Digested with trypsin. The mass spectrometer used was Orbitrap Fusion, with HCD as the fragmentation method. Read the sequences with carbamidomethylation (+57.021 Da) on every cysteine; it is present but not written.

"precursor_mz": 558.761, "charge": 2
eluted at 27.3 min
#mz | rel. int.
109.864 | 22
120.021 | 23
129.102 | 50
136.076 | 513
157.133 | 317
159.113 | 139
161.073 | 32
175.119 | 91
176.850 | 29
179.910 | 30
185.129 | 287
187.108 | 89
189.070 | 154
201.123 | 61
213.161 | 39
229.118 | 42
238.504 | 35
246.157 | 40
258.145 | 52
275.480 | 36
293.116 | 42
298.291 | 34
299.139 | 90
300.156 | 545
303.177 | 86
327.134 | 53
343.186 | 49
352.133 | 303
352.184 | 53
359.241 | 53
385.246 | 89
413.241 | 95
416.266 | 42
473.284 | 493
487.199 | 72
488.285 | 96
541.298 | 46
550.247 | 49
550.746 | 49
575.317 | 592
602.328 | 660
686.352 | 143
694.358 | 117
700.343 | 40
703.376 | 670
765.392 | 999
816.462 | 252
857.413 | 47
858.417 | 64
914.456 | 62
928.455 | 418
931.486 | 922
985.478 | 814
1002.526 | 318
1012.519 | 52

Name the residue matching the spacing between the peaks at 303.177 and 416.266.
The gap equals 113.089 and corresponds to leucine or isoleucine (L/I), which has a residue mass of 113.084.

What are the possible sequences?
{"MGYYQ[Deamidated]GLGAR": "99%"}

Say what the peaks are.
136.076  imm(Y)
161.073  a2
175.119  y1
189.070  b2
246.157  y2
293.116  int. YQ[Deamidated]
299.139  int. YY-28
300.156  int. Q[Deamidated]GL
303.177  y3
327.134  int. YY
352.133  b3
416.266  y4
473.284  y5
550.247  precursor-17^2
550.746  precursor-17^2 iso1
602.328  y6
765.392  y7
928.455  y8
985.478  y9

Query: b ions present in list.
b2 and b3.